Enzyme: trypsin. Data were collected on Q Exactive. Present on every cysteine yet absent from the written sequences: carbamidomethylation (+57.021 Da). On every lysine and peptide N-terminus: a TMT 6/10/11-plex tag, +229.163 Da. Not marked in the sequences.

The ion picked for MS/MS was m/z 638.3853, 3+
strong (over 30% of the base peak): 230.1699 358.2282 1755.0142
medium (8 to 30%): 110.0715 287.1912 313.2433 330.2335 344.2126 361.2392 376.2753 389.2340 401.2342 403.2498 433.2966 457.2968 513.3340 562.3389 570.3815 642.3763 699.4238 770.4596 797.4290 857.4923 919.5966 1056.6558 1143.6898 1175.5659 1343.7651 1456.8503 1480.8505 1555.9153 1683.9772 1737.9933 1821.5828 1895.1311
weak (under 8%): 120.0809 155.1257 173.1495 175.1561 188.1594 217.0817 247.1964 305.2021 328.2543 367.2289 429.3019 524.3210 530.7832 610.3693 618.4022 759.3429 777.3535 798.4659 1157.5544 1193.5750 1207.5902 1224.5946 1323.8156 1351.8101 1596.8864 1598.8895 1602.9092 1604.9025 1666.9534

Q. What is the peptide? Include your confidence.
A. QVIEASHKEGK, probability 99%

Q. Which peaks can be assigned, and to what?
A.
| m/z | ion |
|---|---|
| 376.2753 | y1+ +K |
| 433.2966 | y2+ +G |
| 562.3389 | y3+ +E |
| 919.5966 | y4+ +K |
| 1056.6558 | y5+ +H |
| 1143.6898 | y6+ +S |
| 1343.7651 | y8+ +EA |
| 1456.8503 | y9+ +I |
| 1555.9153 | y10+ +V |
| 358.2282 | b1+ +Q |
| 457.2968 | b2+ +V |
| 570.3815 | b3+ +I |
| 699.4238 | b4+ +E |
| 770.4596 | b5+ +A |
| 857.4923 | b6+ +S |
| 1351.8101 | b8+ +HK |
| 1480.8505 | b9+ +E |
| 330.2335 | a1+ |
| 429.3019 | a2+ |
| 1323.8156 | a8+ |
| 110.0715 | immonium H |
| 230.1699 | tag ion |

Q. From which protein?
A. Phosphoenolpyruvate-protein phosphotransferase (ptsI, P51183), residues 489 to 499 (other genes whose proteins hold it: 3).

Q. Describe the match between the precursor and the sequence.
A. The m/z should be 638.3856 in theory, so the error is -0.5 ppm.

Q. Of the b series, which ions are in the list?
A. b1, b2, b3, b4, b5, b6, b8 and b9.

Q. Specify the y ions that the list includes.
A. y1, y2, y3, y4, y5, y6, y8, y9 and y10.